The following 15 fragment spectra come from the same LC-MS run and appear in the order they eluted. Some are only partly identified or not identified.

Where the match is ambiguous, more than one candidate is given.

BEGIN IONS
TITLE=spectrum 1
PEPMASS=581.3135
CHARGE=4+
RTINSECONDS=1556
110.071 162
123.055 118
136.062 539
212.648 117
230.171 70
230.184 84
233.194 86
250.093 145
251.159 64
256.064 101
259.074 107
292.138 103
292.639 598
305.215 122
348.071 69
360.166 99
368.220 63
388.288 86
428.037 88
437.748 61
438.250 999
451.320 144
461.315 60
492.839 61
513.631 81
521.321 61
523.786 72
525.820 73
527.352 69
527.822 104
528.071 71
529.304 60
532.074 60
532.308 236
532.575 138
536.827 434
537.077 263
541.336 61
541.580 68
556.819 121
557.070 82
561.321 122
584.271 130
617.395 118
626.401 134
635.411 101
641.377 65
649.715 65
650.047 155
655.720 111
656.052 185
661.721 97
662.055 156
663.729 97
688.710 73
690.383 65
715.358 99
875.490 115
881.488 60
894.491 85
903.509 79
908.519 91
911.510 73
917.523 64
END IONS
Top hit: (+304.21)-RHHGT(+79.97)PTS(+79.97)TK(+304.21)K(+304.21) (moderate); or (+304.21)-RHHGT(+79.97)PT(+79.97)STK(+304.21)K(+304.21) (very weak); or (+304.21)-RHHGT(+79.97)PTST(+79.97)K(+304.21)K(+304.21) (very weak)
Organism: Homo sapiens
Peaks accounted for for the leading candidate:
438.250	b5-H3PO4++
110.071	Imm-H
451.320	y1
626.401	y6-H3PO4++
305.215	cleaved tag
556.819	precursor-H3PO4++++
875.490	b5-H3PO4
557.070	precursor-H3PO4++++ M+1
527.352	y4-H3PO4++
368.220	b3++
492.839	y3++
461.315	b1

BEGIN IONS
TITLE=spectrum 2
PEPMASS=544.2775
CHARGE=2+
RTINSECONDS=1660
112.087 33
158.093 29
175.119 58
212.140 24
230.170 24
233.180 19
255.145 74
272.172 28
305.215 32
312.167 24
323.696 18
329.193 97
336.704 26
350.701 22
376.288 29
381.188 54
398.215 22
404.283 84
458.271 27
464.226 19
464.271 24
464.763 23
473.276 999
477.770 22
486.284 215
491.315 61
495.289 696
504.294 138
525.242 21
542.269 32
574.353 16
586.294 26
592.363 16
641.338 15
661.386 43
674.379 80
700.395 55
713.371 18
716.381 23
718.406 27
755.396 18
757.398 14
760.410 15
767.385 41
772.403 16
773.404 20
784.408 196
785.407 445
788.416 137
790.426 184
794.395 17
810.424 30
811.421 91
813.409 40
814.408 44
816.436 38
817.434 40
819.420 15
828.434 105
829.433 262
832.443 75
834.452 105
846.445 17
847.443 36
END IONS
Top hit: (+304.21)-VSTS(+79.97)GPR (very strong)
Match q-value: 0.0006
Organism: Homo sapiens
Peaks accounted for:
495.289	precursor-H3PO4++
329.193	y3
404.283	b1
255.145	y2-NH3
491.315	b2
175.119	y1
661.386	b4-H3PO4
112.087	Imm-R-NH3
305.215	cleaved tag
376.288	a1
158.093	y1-NH3
272.172	y2
718.406	b5-H3PO4
586.294	y6-H3PO4
312.167	y3-NH3
398.215	y4-H3PO4
574.353	b3-H2O
592.363	b3

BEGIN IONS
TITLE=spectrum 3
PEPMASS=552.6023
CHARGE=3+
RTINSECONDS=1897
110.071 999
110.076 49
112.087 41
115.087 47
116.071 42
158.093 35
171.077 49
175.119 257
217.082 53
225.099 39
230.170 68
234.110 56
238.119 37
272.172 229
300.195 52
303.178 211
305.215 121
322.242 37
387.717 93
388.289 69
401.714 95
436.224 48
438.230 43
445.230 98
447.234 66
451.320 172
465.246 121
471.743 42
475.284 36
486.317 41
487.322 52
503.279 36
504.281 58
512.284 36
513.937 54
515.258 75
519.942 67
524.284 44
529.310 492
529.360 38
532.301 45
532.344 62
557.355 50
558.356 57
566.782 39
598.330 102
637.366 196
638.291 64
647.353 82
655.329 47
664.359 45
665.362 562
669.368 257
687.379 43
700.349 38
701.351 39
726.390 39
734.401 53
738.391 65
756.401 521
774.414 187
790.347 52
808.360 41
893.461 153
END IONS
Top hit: (+304.21)-C(+57.02)SLHSAS(+79.97)PASVR (moderate); or (+304.21)-C(+57.02)SLHS(+79.97)ASPASVR (very weak)
Organism: Homo sapiens
Peaks accounted for for the leading candidate:
110.071	Imm-H
665.362	b3
756.401	y8-H3PO4
529.310	y5
175.119	y1
669.368	y7-H3PO4
637.366	a3
893.461	y9-H3PO4
465.246	b1
305.215	cleaved tag
598.330	y6-H3PO4
445.230	b5++
401.714	b4++
647.353	b3-H2O
515.258	b7-H3PO4++
519.942	precursor-H3PO4+++
447.234	y9-H3PO4++
436.224	b5-H2O++
524.284	a2
471.743	b6-H2O++
112.087	Imm-R-NH3
225.099	internal-HS
512.284	y5-NH3
158.093	y1-NH3

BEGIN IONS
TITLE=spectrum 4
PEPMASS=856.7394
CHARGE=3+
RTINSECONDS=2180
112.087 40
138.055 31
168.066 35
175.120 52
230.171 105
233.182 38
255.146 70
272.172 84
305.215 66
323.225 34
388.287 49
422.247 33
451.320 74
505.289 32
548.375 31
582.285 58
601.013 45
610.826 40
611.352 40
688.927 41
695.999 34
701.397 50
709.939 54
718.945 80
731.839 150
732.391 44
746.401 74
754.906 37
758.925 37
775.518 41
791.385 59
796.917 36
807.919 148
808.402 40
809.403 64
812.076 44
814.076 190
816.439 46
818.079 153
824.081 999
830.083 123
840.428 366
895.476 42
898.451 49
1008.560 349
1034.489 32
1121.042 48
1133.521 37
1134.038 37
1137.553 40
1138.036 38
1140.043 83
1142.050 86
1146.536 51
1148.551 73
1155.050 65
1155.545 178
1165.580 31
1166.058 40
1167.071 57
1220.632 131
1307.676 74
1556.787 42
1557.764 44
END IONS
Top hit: (+304.21)-T(+79.97)NSSDSERSPDLGHSTQIPR (weak); or (+304.21)-TNSS(+79.97)DSERSPDLGHSTQIPR (very weak); or (+304.21)-TNS(+79.97)SDSERSPDLGHSTQIPR (very weak); or (+304.21)-TNSSDS(+79.97)ERSPDLGHSTQIPR (very weak)
Organism: Homo sapiens
Peaks accounted for for the leading candidate:
824.081	precursor-H3PO4+++
840.428	y15++
1008.560	y9
731.839	b11-H3PO4++
1220.632	y11
272.172	y2
1307.676	y12
255.146	y2-NH3
305.215	cleaved tag
791.385	b5-H3PO4
582.285	b8-H3PO4++
175.120	y1
701.397	y6
732.391	y13++
895.476	y8
112.087	Imm-R-NH3
610.826	y11++
796.917	y14++

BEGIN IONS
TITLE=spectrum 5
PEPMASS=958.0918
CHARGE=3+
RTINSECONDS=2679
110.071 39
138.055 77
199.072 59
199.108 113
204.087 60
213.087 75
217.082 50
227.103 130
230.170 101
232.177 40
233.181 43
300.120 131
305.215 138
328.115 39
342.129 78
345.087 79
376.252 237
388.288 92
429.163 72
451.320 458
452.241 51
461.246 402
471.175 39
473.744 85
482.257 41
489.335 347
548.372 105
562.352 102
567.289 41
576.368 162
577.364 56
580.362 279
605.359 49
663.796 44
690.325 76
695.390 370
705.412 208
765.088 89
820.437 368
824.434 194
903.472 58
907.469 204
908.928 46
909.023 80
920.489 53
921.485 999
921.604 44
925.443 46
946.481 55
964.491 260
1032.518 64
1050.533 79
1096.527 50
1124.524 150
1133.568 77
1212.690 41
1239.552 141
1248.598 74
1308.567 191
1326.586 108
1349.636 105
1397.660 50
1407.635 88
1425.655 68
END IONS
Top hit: (+304.21)-AISEDSGC(+57.02)DSVTDT(+79.97)EPEDEK(+304.21) (strong)
Organism: Homo sapiens
Peaks accounted for:
921.485	y5
451.320	y1
461.246	y5++
695.390	y3
820.437	b5
489.335	b2
580.362	y2
964.491	b7
376.252	b1
705.412	b4
907.469	b6
824.434	y4
1308.567	b10-H2O
576.368	b3
1124.524	b8
1239.552	b9
305.215	cleaved tag
227.103	internal-EP
199.108	internal-EP-CO
1326.586	b10
548.372	a3
1349.636	y9-H3PO4
562.352	y2-H2O
1407.635	b11-H2O
1050.533	y6
342.129	internal-PED
1133.568	y7-H3PO4
1248.598	y8-H3PO4
1425.655	b11
1032.518	y6-H2O
199.072	internal-SE-H2O
903.472	y5-H2O
946.481	b7-H2O
452.241	y5-H2O++
1096.527	a8
217.082	internal-SE
1397.660	a11
567.289	y7-H3PO4++
471.175	internal-EPED

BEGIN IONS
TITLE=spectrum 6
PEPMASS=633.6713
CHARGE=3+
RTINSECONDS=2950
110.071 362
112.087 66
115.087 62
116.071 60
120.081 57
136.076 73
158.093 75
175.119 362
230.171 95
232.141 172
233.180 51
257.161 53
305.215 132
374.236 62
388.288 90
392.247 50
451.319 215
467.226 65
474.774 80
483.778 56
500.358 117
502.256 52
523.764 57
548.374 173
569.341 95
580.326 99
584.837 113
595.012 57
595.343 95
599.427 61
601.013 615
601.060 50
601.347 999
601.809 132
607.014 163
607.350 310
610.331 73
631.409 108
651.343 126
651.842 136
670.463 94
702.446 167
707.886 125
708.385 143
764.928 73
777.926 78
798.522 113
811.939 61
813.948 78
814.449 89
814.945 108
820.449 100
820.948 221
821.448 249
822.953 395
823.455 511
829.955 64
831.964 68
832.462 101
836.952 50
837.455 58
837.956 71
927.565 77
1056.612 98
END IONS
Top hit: (+304.21)-SQS(+79.97)REEQAVLLVR (moderate); or (+304.21)-S(+79.97)QSREEQAVLLVR (very weak)
Organism: Homo sapiens
Peaks accounted for for the leading candidate:
601.347	precursor-H3PO4+++ M+1
601.013	precursor-H3PO4+++
175.119	y1
708.385	b10-H3PO4++ M+1
651.842	b9-H3PO4++ M+1
305.215	cleaved tag
601.809	b8-H3PO4++
651.343	b9-H3PO4++
707.886	b10-H3PO4++
500.358	y4
798.522	y7
1056.612	y9
670.463	y6
927.565	y8
158.093	y1-NH3
112.087	Imm-R-NH3
599.427	y5
257.161	y2-NH3
392.247	b1

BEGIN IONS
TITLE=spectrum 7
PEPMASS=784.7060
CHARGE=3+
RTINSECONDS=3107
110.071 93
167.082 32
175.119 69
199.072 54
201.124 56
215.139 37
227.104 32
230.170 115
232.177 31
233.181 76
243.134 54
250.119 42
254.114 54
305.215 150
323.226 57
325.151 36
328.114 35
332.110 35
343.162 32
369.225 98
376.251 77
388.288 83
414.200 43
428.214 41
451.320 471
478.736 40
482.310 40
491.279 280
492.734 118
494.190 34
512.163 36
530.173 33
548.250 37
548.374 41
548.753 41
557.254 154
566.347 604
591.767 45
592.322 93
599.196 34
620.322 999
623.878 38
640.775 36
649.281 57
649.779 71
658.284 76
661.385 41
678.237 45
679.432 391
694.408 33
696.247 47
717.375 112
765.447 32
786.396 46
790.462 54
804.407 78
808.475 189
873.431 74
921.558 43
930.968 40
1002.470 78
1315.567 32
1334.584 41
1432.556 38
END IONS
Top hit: (+304.21)-ADEPSS(+79.97)EESDLEIDK(+304.21) (moderate); or (+304.21)-ADEPSSEES(+79.97)DLEIDK(+304.21) (very weak)
Peaks accounted for for the leading candidate:
620.322	b3
566.347	y2
451.320	y1
679.432	y3
491.279	b2
808.475	y4
305.215	cleaved tag
717.375	b4
592.322	a3
804.407	b5
1002.470	b7-H3PO4
376.251	b1
873.431	b6-H3PO4
790.462	y4-H2O
243.134	internal-LE
786.396	b5-H2O
921.558	y5
215.139	internal-LE-CO
332.110	internal-ESD
227.104	internal-EP

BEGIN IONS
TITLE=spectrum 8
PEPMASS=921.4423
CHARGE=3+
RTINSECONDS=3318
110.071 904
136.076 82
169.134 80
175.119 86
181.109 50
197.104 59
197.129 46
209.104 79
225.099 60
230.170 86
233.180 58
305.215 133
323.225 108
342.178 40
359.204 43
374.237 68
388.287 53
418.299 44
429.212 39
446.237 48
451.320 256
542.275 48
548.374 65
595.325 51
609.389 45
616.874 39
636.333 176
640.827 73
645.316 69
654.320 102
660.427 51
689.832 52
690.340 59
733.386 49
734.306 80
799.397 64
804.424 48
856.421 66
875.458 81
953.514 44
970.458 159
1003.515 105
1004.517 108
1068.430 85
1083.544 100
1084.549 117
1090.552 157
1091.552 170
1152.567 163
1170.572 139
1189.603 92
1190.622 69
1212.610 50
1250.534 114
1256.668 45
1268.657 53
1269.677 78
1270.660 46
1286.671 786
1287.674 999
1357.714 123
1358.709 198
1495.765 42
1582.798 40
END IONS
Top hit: (+304.21)-S(+79.97)FDYGNLSHAPVSGAAASTVSPSR (very strong)
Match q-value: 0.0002
Organism: Homo sapiens
Peaks accounted for:
1287.674	y14 M+1
110.071	Imm-H
1286.671	y14
1358.709	y15 M+1
636.333	b3-H3PO4
1091.552	y12 M+1
970.458	b6-H3PO4
1090.552	y12
1170.572	b8-H3PO4
305.215	cleaved tag
1357.714	y15
1084.549	b7-H3PO4 M+1
1250.534	b8-H2O
1004.517	y11 M+1
1003.515	y11
654.320	b9-H3PO4++
1083.544	b7-H3PO4
1189.603	y13
175.119	y1
1068.430	b6
136.076	Imm-Y
875.458	y9
734.306	b3
169.134	internal-PV-CO
209.104	internal-HA
856.421	b5-H3PO4
799.397	b4-H3PO4
225.099	internal-SH
197.104	internal-SH-CO
1268.657	y14-H2O
689.832	b10-H3PO4++
181.109	internal-HA-CO
733.386	y7
446.237	y4
804.424	y8
197.129	internal-PV
359.204	y3
342.178	y3-NH3
429.212	y4-NH3

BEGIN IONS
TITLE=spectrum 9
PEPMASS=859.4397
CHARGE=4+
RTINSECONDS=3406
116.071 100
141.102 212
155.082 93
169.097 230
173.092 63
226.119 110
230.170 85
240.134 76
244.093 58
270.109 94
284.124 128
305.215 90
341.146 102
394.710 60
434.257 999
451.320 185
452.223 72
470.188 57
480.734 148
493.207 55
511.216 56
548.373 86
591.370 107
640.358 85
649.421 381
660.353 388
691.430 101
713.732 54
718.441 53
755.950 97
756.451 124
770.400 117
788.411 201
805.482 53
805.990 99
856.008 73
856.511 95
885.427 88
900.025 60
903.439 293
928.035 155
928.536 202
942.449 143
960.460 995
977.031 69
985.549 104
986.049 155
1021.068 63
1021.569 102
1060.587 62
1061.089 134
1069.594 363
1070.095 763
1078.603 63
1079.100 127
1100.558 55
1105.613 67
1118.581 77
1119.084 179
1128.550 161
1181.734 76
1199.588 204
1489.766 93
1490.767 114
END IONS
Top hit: (+304.21)-EPEQDGPAAPADGSTVESLPRPLS(+79.97)PTK(+304.21) (very strong)
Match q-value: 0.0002
Organism: Homo sapiens
Peaks accounted for:
434.257	b1
960.460	b6
1070.095	y18-H3PO4++ M+1
660.353	b3
649.421	y3
1069.594	y18-H3PO4++
903.439	b5
169.097	internal-PA
141.102	internal-PA-CO
1199.588	b9
928.536	y15-H3PO4++ M+1
788.411	b4
451.320	y1
1119.084	y18++ M+1
1128.550	b8
928.035	y15-H3PO4++
986.049	y16-H3PO4++ M+1
942.449	b6-H2O
284.124	internal-PAD
756.451	y11-H3PO4++ M+1
770.400	b4-H2O
226.119	internal-GPA
591.370	y8-H3PO4++
985.549	y16-H3PO4++
1021.569	y17-H3PO4++ M+1
341.146	internal-DGPA
691.430	y10-H3PO4++
805.990	y12-H3PO4++ M+1
755.950	y11-H3PO4++
856.511	y13-H3PO4++ M+1
270.109	internal-DGP
155.082	internal-GP
305.215	cleaved tag
885.427	b5-H2O
640.358	y8++
1118.581	y18++
240.134	internal-PAA
1181.734	y8-H3PO4
856.008	y13-H3PO4++
977.031	y15++
1021.068	y17-H3PO4++
244.093	internal-QD
470.188	internal-PEQD
1100.558	a8
718.441	y4-H3PO4
805.482	y12-H3PO4++

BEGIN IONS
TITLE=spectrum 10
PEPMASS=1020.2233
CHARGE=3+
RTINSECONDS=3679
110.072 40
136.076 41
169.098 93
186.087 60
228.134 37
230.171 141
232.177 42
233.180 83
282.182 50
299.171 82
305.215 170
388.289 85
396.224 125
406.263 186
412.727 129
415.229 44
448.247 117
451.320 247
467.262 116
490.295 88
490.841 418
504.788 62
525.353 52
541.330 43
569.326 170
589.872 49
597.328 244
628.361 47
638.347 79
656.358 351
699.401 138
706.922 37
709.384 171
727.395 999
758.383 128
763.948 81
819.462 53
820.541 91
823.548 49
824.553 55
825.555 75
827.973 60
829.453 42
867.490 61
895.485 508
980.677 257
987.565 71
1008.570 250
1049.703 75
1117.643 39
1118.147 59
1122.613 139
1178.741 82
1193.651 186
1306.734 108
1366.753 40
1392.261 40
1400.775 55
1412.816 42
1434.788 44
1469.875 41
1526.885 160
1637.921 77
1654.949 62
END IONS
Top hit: (+304.21)-TYSAPAINAIQGGSFES(+79.97)PK(+304.21)K(+304.21) (very strong)
Organism: Homo sapiens
Peaks accounted for:
727.395	b4
895.485	b6
490.841	y3++
656.358	b3
980.677	y3
1008.570	b7
451.320	y1
1193.651	b9
406.263	b1
709.384	b4-H2O
569.326	b2
305.215	cleaved tag
1526.885	y9-H3PO4
1122.613	b8
699.401	a4
396.224	internal-PAIN
467.262	internal-PAINA
1306.734	b10
169.098	internal-AP
1178.741	y5-H3PO4
299.171	internal-AIN
763.948	y9-H3PO4++
638.347	b3-H2O
1049.703	y4-H3PO4
987.565	precursor-H3PO4+++
1654.949	y10-H3PO4
867.490	a6
186.087	internal-NA
827.973	y10-H3PO4++
1118.147	y16-H3PO4++ M+1
525.353	y4-H3PO4++
282.182	internal-PAI
589.872	y5-H3PO4++
628.361	a3
1434.788	b11
541.330	a2
1469.875	y8-H3PO4
136.076	Imm-Y
1117.643	y16-H3PO4++
228.134	internal-IN
706.922	y7-H3PO4++

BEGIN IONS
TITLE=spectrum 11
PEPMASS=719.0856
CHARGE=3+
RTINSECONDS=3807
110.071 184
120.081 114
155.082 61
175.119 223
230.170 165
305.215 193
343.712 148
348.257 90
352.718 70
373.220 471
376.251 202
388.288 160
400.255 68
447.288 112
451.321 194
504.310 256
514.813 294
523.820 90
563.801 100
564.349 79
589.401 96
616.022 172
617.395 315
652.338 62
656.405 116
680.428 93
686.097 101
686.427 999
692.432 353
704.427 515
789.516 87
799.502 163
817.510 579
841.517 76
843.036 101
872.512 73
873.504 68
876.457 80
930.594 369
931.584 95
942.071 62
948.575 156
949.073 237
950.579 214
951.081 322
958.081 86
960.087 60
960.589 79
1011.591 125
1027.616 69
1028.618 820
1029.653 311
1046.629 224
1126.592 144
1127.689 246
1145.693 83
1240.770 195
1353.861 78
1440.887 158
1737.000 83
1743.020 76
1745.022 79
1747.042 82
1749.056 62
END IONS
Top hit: (+304.21)-AAGISLIVPGK(+304.21)S(+79.97)PTR (very strong)
Organism: Homo sapiens
Peaks accounted for:
686.427	precursor-H3PO4+++
1028.618	y7-H3PO4
817.510	b6
704.427	b5
373.220	y3
930.594	b7
617.395	b4
514.813	y7-H3PO4++
504.310	b3
1127.689	y8-H3PO4
175.119	y1
376.251	b1
1240.770	y9-H3PO4
305.215	cleaved tag
799.502	b6-H2O
1440.887	y11-H3PO4
1126.592	y7
447.288	b2
843.036	b12-H3PO4++
563.801	y7++
589.401	a4
348.257	a1
789.516	a6
564.349	y8-H3PO4++
1353.861	y10-H3PO4
841.517	y14-H3PO4++
155.082	internal-PG

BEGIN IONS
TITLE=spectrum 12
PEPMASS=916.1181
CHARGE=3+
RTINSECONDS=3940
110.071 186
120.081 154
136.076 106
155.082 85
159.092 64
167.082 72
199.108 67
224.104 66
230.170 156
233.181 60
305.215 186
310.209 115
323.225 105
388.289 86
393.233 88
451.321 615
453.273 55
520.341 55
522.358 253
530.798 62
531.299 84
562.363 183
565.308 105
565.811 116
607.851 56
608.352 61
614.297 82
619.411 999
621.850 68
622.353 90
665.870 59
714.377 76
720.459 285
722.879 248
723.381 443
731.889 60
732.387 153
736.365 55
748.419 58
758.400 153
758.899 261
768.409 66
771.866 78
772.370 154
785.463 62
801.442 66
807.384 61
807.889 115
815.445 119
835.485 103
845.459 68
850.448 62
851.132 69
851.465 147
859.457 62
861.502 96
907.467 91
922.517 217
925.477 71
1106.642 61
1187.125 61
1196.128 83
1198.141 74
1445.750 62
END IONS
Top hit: (+304.21)-TRPGS(+79.97)FQS(+79.97)LSDALSDTPAK(+304.21) (strong)
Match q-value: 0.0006
Organism: Homo sapiens
Peaks accounted for:
619.411	y3
451.321	y1
720.459	y4
522.358	y2
922.517	y6
305.215	cleaved tag
562.363	b2
120.081	Imm-F
807.889	b12-H3PO4++ M+1
310.209	y3++
835.485	y5
393.233	b5-H3PO4++
155.082	internal-PG
614.297	b8-H3PO4++
771.866	b11-H3PO4++
199.108	internal-TP
785.463	b5-H3PO4
530.798	b7-H3PO4++
807.384	b12-H3PO4++
1106.642	y8

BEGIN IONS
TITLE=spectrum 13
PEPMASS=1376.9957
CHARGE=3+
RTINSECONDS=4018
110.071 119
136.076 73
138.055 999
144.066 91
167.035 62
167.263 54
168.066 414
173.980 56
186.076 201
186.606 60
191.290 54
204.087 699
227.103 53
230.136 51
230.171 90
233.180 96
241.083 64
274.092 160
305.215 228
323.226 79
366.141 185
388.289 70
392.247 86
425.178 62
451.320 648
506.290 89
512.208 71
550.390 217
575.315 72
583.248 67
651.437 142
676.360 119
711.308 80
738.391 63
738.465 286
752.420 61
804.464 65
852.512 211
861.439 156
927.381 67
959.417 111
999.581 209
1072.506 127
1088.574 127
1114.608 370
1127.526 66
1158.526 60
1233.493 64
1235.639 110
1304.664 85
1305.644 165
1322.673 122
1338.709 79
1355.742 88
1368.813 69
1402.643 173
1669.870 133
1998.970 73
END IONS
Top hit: (+304.21)-SNS(+79.97)TGQINFSPGDNQAQSEIGEQQLDFNSTVK(+304.21) (strong); or (+304.21)-SNST(+79.97)GQINFSPGDNQAQSEIGEQQLDFNSTVK(+304.21) (very weak)
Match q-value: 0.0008
Organism: Homo sapiens
Peaks accounted for for the leading candidate:
451.320	y1
1114.608	y7
738.465	y4
305.215	cleaved tag
550.390	y2
852.512	y5
999.581	y6
1402.643	b10-H2O
861.439	b6-H3PO4
651.437	y3
1669.870	y12
1072.506	b7
1088.574	b8-H3PO4
1322.673	b10-H3PO4
676.360	b4-H3PO4
959.417	b6
1235.639	b9-H3PO4
506.290	b2
1355.742	y9
392.247	b1
575.315	b3-H3PO4
512.208	internal-PGDNQ
583.248	internal-PGDNQA

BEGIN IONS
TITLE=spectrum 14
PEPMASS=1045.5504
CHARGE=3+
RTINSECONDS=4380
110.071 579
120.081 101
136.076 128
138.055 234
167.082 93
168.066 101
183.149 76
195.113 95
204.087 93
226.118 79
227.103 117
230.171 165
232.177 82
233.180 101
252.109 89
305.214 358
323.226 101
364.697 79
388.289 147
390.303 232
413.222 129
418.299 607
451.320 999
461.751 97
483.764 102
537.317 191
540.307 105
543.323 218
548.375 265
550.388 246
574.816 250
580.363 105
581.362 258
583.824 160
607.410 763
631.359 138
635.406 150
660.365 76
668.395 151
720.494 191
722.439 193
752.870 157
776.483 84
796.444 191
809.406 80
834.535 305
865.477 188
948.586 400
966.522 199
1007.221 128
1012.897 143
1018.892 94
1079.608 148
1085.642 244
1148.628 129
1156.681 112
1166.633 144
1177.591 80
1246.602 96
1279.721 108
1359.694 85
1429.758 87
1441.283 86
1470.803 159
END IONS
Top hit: (+304.21)-IYSQS(+79.97)TLSLSTVANEAHNNLGVK(+304.21) (moderate); or (+304.21)-IYSQST(+79.97)LSLSTVANEAHNNLGVK(+304.21) (very weak)
Organism: Homo sapiens
Peaks accounted for for the leading candidate:
451.320	y1
607.410	y3
418.299	b1
110.071	Imm-H
948.586	y6
305.214	cleaved tag
834.535	y5
581.362	b2
550.388	y2
1085.642	y7
390.303	a1
543.323	y7++
966.522	b6-H3PO4
720.494	y4
796.444	b4
865.477	b5-H3PO4
1470.803	y11
668.395	b3
1079.608	b7-H3PO4
1166.633	b8-H3PO4
1012.897	precursor-H3PO4+++
136.076	Imm-Y
1156.681	y8
1279.721	b9-H3PO4
1246.602	b8-H2O
252.109	internal-HN
1359.694	b9-H2O
1177.591	b7

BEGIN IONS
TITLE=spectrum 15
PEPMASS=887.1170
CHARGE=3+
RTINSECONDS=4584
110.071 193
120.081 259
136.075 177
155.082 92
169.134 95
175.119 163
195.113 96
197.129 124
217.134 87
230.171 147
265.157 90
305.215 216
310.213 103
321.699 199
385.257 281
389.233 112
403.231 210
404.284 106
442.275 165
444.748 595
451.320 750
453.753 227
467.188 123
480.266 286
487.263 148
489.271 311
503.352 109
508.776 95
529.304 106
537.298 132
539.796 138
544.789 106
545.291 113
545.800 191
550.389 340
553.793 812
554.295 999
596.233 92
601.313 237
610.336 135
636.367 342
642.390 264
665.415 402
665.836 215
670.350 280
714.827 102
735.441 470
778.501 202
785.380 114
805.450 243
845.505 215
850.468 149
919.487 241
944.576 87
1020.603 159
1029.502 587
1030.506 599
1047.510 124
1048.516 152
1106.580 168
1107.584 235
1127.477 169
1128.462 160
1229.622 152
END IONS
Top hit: (+304.21)-HSLYTAELITVPFDSES(+79.97)PIR (moderate); or (+304.21)-HSLYTAELITVPFDS(+79.97)ESPIR (very weak)
Organism: Homo sapiens
Peaks accounted for for the leading candidate:
554.295	b7++ M+1
553.793	b7++
1030.506	y9-H3PO4 M+1
444.748	b5-H2O++
1029.502	y9-H3PO4
489.271	b6++
480.266	b6-H2O++
385.257	y3
670.350	y6-H3PO4
642.390	b3
120.081	Imm-F
805.450	b4
453.753	b5++
305.215	cleaved tag
403.231	b4++
321.699	b3++
110.071	Imm-H
136.075	Imm-Y
1127.477	y9
1106.580	b7
442.275	b1
175.119	y1
1229.622	y11-H3PO4
610.336	b8++
197.129	internal-VP
785.380	y7-H3PO4
545.291	b7-H2O++ M+1
544.789	b7-H2O++
529.304	b2
169.134	internal-VP-CO
265.157	b2++

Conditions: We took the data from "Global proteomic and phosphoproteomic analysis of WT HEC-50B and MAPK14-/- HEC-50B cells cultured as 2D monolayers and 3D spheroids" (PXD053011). Taxon: Homo sapiens. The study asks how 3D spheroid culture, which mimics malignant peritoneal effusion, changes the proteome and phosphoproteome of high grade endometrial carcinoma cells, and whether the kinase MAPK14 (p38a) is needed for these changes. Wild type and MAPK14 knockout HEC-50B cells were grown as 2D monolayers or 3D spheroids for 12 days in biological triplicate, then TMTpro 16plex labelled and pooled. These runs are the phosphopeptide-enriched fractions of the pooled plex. Recorded for this sample: strain: HEC-50B; material: cells; time: 12 days culture; extract: phosphopeptides (Fe-NTA enrichment); mixed conditions: wild type and MAPK14 knockout, 2D monolayer and 3D spheroid; fraction: 3. Proteolysis: trypsin. For these measurements the instrument was Orbitrap Exploris 480 and fragmentation was done by HCD.